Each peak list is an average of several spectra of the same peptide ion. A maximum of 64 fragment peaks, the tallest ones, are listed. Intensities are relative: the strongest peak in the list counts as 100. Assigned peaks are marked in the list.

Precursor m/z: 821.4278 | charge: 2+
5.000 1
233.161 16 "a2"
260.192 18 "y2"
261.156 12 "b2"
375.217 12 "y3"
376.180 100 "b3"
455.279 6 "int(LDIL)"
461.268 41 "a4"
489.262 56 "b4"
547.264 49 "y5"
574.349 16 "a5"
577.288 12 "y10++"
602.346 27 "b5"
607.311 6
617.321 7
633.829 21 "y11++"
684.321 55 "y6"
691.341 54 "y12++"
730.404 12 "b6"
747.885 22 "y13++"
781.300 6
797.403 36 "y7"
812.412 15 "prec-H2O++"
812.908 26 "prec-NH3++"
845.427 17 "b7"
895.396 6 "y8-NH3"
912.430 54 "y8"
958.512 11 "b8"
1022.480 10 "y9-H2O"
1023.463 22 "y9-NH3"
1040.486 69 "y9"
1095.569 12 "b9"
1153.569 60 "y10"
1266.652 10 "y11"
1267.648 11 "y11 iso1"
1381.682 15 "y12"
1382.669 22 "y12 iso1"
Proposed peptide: FLDILQDLHGDDLK - very strong, 99%
Modifications: none
Calculated monoisotopic mass: 1640.8410 Da
Explained intensity: 98%
Protein's organism: Zea mays

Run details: Derived from Zea mays. Fragmentation was carried out by CID.